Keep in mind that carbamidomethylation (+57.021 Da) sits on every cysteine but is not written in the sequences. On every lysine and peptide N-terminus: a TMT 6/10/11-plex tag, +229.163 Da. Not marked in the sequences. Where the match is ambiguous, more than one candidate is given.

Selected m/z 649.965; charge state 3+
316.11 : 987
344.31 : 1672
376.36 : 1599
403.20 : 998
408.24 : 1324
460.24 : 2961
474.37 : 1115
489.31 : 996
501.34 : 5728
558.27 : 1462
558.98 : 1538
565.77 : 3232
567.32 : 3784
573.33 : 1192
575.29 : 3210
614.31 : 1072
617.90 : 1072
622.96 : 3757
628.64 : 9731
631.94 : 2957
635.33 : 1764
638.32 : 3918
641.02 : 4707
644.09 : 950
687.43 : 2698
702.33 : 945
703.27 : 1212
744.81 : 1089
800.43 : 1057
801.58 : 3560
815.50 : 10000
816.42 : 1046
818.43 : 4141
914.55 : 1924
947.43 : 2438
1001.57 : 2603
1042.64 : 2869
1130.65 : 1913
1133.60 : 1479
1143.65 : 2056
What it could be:
1) GVDWQWEDQDGGNGR, probability 99%
Mods: only the fixed ones
Elemental formula: C80[13C]4H119N24[15N]O29
Calculated monoisotopic mass: 1946.8710 Da
Matched intensity: 54%
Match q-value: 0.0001
Protein: E3 ubiquitin-protein ligase MIB1 (MIB1, Q86YT6)
Protein positions: 160-174
Protein's organism: Homo sapiens
Neutral mass: 1946.873 Da
Residues whose order the peaks leave open: G1-D3, G12-R15
Peak annotations: b5 (815.50); b3 (501.34); y8 (818.43); y10++ (567.32); b7++ (565.77); y6 (575.29); y5 (460.24); b4 (687.43); b6 (1001.57); y9 (947.43); b7 (1130.65); y10 (1133.60); y6-NH3 or y10-H2O++ (558.27); b5++ (408.24); y7 (703.27); y9++ (474.37); b10++ (744.81); b8-H2O++ (614.31); y8-H2O (800.43); b5 iso1 (816.42); y4 (403.20); p-H2O+++ (644.09)

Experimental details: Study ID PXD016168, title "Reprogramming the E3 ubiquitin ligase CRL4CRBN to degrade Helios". Organism of origin: Homo sapiens. The sample: run type: fraction series; strain: Jurkat; material: cells; health: T-cell acute lymphoblastic leukemia cell line; time: 4 hours; tmt channels: vehicle (DMSO) x3, ALV1 1 µM, ALV2 1 µM; fraction: 10. Proteins were proteolysed with trypsin. Instrument and fragmentation method: Orbitrap Fusion Lumos, CID. The fragment scans are low resolution (about ±0.5 m/z).